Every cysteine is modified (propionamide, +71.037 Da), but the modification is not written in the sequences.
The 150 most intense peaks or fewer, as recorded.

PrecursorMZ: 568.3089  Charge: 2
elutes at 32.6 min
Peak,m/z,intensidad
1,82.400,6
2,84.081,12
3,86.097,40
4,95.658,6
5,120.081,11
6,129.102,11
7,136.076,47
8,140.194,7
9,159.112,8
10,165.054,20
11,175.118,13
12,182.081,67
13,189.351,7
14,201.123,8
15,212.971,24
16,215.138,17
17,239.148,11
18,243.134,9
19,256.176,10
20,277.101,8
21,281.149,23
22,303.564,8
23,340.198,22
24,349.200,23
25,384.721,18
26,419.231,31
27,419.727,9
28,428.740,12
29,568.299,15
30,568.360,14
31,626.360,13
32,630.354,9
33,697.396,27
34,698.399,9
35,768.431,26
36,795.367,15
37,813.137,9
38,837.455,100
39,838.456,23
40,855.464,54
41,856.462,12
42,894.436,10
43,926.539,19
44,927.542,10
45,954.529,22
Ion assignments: 182.081: y1; 281.149: y2; 256.176: b2; 626.360: b6; 697.396: b7; 349.200: b7++; 768.431: b8; 384.721: b8++; 855.464: b9; 954.529: b10; 239.148: b2-NH3; 340.198: b7-H2O++; 837.455: b9-H2O; 419.231: b9-H2O++; 419.727: b9-NH3++; 926.539: a10; 136.076: immonium Y; 698.399: b7 isotope; 838.456: b9-H2O isotope; 856.462: b9 isotope; 927.542: a10 isotope
Candidates:
* VRPVSSAASVY (prob. 99%)
Mods: none | Calculated mass: 1134.6033 Da | Error: -0.1 ppm | Intensity explained: 66% | Cleavages seen: 6 of 10 | From protein: KRT18 protein (KRT18, A6H7D3) | Residues: 38-48 | Termini: one end was not made by the enzyme

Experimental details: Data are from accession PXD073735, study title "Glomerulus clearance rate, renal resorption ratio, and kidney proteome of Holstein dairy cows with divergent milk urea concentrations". The sample analysed here came from Bos taurus. Experimental condition: strain: German Holstein; material: kidney cortex and medulla; medium: total mixed ration, 15% crude protein. Digestion: trypsin. Mass spectrometer: Q Exactive HF.